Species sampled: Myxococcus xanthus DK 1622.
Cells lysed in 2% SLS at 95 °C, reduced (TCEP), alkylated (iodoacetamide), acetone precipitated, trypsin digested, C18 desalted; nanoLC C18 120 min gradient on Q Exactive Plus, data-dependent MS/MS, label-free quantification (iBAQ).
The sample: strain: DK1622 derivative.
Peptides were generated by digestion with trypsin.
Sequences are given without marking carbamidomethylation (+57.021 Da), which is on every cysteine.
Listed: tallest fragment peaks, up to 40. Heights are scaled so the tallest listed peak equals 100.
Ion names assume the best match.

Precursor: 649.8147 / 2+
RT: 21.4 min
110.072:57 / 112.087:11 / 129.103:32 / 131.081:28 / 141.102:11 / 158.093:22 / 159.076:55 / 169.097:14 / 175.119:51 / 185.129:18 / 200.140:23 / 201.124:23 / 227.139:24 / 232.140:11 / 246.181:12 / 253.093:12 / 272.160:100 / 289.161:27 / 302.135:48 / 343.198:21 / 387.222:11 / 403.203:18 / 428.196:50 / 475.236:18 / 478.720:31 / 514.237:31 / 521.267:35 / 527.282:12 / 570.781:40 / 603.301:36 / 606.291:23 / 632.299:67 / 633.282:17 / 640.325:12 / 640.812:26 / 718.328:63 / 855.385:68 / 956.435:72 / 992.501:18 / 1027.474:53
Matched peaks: [(175.119, "y1 +R"), (232.140, "y2 +G"), (289.161, "y3 +G"), (475.236, "y4 +W"), (603.301, "y5 +Q"), (718.328, "y6 +D"), (855.385, "y7 +H"), (428.196, "y7^2+"), (956.435, "y8 +T"), (478.720, "y8^2+"), (1027.474, "y9 +A"), (514.237, "y9^2+"), (570.781, "y10^2+ +L"), (159.076, "b2 +SA"), (272.160, "b3 +L"), (343.198, "b4 +A"), (158.093, "y1-17"), (131.081, "a2"), (640.812, "p-18^2+"), (185.129, "internal AL"), (253.093, "internal HD"), (110.072, "immonium H"), (112.087, "immonium R-17")]
Call: SALATHDQWGGR
Match confidence: 99%
PTMs: none | Molecular formula: C55H83N19O18 | Error: -1.2 ppm | Bond coverage: 10 of 11 | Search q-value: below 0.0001 | Species: Myxococcus xanthus | Precursor neutral mass: 1297.615 Da | Order not shown by the fragments: S1-A2